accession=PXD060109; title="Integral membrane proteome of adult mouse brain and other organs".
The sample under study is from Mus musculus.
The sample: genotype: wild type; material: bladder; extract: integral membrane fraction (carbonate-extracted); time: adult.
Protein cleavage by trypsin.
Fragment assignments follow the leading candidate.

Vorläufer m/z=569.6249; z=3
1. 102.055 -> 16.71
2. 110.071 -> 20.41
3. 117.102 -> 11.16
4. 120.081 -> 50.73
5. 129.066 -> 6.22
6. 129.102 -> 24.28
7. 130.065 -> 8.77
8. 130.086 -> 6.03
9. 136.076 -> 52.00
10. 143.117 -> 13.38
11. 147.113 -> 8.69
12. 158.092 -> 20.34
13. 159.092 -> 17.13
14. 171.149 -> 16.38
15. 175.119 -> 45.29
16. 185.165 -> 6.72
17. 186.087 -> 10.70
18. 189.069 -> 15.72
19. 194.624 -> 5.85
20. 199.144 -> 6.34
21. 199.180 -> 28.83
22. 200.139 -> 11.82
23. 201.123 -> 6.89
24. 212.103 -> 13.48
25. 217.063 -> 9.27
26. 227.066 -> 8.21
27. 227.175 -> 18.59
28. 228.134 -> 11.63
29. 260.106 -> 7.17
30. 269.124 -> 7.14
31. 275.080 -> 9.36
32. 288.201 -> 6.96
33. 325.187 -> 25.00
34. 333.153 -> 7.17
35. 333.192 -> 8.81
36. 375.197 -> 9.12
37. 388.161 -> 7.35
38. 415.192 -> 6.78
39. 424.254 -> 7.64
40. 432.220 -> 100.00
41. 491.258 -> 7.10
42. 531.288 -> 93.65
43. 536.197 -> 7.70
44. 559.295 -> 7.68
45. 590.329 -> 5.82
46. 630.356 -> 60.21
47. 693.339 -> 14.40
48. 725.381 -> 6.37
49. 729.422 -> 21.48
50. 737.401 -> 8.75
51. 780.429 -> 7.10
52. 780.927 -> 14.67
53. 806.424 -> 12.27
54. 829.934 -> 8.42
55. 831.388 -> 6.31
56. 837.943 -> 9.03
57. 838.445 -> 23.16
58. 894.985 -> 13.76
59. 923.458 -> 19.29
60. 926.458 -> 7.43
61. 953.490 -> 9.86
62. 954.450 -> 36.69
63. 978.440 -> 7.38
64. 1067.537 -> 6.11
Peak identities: immonium E 102.055 | immonium F 120.081 | int. GA 129.066 | y1-NH3 158.092 | int. VV-CO 171.149 | y1 175.119 | int. VV 199.144 | a2 199.180 | b2 227.175 | int. VGA 228.134 | y3 375.197 | y4-NH3 415.192 | y4 432.220 | y5 531.288 | y6 630.356 | y7 729.422 | b8-H2O 831.388 | b9 978.440
Peptide: LLFSADDSEVVVGAER
Probability: 90%
Formula: C74H119N19O27 | Precursor error: +0.3 ppm | Explained intensity: 48% | Bond coverage: 7 of 15